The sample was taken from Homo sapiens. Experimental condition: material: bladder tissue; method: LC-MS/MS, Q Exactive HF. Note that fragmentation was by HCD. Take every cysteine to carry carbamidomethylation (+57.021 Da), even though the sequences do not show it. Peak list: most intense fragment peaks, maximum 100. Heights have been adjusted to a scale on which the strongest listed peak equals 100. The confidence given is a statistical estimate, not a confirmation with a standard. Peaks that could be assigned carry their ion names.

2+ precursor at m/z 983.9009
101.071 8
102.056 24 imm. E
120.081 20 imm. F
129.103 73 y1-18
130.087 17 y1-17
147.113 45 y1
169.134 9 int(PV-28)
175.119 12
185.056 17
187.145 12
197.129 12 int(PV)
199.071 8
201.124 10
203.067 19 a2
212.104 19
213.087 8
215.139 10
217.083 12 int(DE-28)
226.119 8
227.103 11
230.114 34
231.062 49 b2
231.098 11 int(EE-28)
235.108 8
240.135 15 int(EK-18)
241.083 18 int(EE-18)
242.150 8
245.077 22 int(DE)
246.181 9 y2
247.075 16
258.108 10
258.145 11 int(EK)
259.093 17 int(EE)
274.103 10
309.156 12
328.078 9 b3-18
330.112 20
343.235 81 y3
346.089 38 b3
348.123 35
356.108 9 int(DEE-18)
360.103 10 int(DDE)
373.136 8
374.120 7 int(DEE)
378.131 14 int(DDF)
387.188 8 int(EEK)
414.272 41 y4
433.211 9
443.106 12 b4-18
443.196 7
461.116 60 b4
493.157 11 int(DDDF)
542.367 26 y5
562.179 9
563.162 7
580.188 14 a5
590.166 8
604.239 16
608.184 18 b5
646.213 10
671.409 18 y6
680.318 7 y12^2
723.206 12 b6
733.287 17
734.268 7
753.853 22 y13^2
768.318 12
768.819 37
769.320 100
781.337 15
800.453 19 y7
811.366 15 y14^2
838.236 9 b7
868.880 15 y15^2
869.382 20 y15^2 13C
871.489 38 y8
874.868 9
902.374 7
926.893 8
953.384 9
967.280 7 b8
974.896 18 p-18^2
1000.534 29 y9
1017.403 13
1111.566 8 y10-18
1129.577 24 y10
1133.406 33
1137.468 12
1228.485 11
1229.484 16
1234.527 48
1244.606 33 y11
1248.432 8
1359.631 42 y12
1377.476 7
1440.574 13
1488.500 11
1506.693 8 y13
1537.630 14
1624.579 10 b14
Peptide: DDDDFDDEEAEEKAPVK
Match probability: 0.90
PTMs: none; Molecular formula: C81H119N19O38; Calculated monoisotopic mass: 1965.7963 Da; Error: -4.6 ppm; Intensity explained: 59%; Source protein: Nucleophosmin (NPM1, P06748); Residues: 177-193